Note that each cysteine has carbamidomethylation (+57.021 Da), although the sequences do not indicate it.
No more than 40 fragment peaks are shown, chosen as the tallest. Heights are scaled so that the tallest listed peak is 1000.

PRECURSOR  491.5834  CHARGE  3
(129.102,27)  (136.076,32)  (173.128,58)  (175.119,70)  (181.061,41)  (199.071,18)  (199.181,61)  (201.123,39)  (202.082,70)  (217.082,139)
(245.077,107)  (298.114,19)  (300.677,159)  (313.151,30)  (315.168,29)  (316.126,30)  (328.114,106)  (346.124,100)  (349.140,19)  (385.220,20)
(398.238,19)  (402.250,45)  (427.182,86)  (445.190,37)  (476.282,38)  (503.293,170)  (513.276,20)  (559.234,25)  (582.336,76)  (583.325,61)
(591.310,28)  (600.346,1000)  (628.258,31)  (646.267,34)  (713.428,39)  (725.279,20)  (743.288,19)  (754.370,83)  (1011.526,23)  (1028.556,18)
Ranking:
1. DETVNSNIPTNLR (confidence 0.99)
Modified residues: none
Monoisotopic mass: 1471.7267 Da
Precursor error: +1.1 ppm
Explained intensity: 87%
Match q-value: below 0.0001
Source protein: Fibrinogen beta chain (FGB, P02675)
Measured neutral mass: 1471.728 Da
Termini: one end was not made by the enzyme
Peak assignments:
(129.102,27)[none]  (136.076,32)[none]  (173.128,58)[internal TV-CO]  (175.119,70)[y1]  (181.061,41)[none]  (199.071,18)[none]  (199.181,61)[none]  (201.123,39)[internal TV]  (202.082,70)[internal NS]  (217.082,139)[a2]
(245.077,107)[b2]  (298.114,19)[internal NSN-H2O]  (300.677,159)[y5^2]  (313.151,30)[internal PTN]  (315.168,29)[internal TVN]  (316.126,30)[internal NSN]  (328.114,106)[b3-H2O]  (346.124,100)[b3]  (349.140,19)[none]  (385.220,20)[y3-NH3]
(398.238,19)[none]  (402.250,45)[y3]  (427.182,86)[b4-H2O]  (445.190,37)[b4]  (476.282,38)[none]  (503.293,170)[y4]  (513.276,20)[none]  (559.234,25)[b5]  (582.336,76)[y5-H2O]  (583.325,61)[y5-NH3]
(591.310,28)[none]  (600.346,1000)[y5]  (628.258,31)[b6-H2O]  (646.267,34)[b6]  (713.428,39)[y6]  (725.279,20)[none]  (743.288,19)[b7-NH3]  (754.370,83)[none]  (1011.526,23)[y9-NH3]  (1028.556,18)[y9]

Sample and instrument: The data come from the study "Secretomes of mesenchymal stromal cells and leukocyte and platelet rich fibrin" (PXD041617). Source species: Homo sapiens. Conditions of this sample: material: L-PRF conditioned medium; extract: conditioned medium, 3 kDa ultrafiltration. Proteins were proteolysed with trypsin. Acquisition: HCD on LTQ Orbitrap Elite.